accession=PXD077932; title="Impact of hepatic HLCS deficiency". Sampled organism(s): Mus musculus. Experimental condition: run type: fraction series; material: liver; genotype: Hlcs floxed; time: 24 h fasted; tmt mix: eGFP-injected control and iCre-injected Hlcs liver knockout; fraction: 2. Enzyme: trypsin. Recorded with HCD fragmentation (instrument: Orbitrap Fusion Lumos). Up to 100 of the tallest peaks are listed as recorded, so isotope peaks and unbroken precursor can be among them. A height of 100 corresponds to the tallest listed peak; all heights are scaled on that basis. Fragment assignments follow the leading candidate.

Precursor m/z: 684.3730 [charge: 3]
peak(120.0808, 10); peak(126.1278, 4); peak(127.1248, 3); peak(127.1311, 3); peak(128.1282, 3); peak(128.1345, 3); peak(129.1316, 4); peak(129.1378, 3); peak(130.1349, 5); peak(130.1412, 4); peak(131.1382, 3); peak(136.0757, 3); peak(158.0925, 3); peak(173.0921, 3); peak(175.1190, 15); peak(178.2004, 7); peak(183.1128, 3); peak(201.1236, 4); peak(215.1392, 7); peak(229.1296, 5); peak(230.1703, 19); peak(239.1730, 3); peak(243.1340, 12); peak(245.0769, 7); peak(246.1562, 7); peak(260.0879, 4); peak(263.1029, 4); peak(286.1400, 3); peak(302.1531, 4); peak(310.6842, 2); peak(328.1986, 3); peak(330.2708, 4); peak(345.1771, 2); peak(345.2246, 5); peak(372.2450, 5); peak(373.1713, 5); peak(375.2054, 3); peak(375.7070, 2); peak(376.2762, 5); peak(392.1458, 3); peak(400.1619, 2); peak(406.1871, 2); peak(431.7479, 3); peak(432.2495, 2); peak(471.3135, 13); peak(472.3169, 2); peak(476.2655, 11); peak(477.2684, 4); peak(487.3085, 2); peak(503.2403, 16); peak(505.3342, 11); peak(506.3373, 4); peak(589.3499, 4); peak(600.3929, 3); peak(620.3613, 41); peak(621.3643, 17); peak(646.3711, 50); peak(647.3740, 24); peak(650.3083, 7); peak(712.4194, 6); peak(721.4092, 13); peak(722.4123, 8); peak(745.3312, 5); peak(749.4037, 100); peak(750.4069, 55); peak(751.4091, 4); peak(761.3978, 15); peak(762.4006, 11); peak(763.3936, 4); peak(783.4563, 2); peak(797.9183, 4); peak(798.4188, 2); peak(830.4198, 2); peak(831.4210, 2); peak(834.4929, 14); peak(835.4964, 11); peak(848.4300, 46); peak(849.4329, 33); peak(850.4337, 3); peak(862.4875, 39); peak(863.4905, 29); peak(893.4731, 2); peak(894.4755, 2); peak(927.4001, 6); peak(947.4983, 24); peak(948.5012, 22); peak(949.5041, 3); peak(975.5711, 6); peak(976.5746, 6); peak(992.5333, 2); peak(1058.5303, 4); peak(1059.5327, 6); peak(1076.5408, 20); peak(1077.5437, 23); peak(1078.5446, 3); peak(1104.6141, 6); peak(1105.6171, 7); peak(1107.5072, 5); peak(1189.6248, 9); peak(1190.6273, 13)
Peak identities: immonium F at 120.08 | tag reporter at 126.13 | tag reporter at 127.12 | tag reporter at 127.13 | tag reporter at 128.13 | tag reporter at 128.13 | tag reporter at 129.13 | tag reporter at 129.14 | tag reporter at 130.13 | tag reporter at 130.14 | tag reporter at 131.14 | y1-17 at 158.09 | y1 at 175.12 | int(EI-28) at 215.14 | y2-17 at 229.13 | cleaved tag at 230.17 | int(EI) at 243.13 | int(DE) at 245.08 | y2 at 246.16 | int(SDG) at 260.09 | int(FD) at 263.10 | int(DGI) at 286.14 | int(GIM) at 302.15 | b3(2+) at 310.68 | y3-17 at 328.20 | a1 at 330.27 | y3 at 345.22 | int(SDGI) at 373.17 | b4(2+) at 375.21 | b4(2+) M+1 at 375.71 | int(FDE) at 392.15 | b5(2+) at 431.75 | b5(2+) M+1 at 432.25 | y4 at 476.27 | y4 M+1 at 477.27 | b2 at 505.33 | b2 M+1 at 506.34 | y5 at 589.35 | b3 at 620.36 | b3 M+1 at 621.36 | y6 at 646.37 | y6 M+1 at 647.37 | a4 at 721.41 | a4 M+1 at 722.41 | b4 at 749.40 | b4 M+1 at 750.41 | b4 M+2 at 751.41 | y7 at 761.40 | y7 M+1 at 762.40 | y8-18 at 830.42 | y8-18 M+1 at 831.42 | a5 at 834.49 | a5 M+1 at 835.50 | y8 at 848.43 | y8 M+1 at 849.43 | y8 M+2 at 850.43 | b5 at 862.49 | b5 M+1 at 863.49 | y9 at 947.50 | y9 M+1 at 948.50 | y9 M+2 at 949.50 | b6 at 975.57 | b6 M+1 at 976.57 | y10-18 at 1058.53 | y10 at 1076.54 | y10 M+1 at 1077.54 | y10 M+2 at 1078.54 | b7 at 1104.61 | b7 M+1 at 1105.62 | y11 at 1189.62 | y11 M+1 at 1190.63
Match: K(tmt)FDEILEVSDGIMVAR, probability 99%
Calculated monoisotopic mass: 2050.0972 Da; Precursor mass error: +0.0 ppm; Intensity explained: 87%; Backbone bonds with an ion: 14 of 15; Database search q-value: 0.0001; Neutral mass: 2050.097 Da; Order not fixed by the main ion series: K1-F2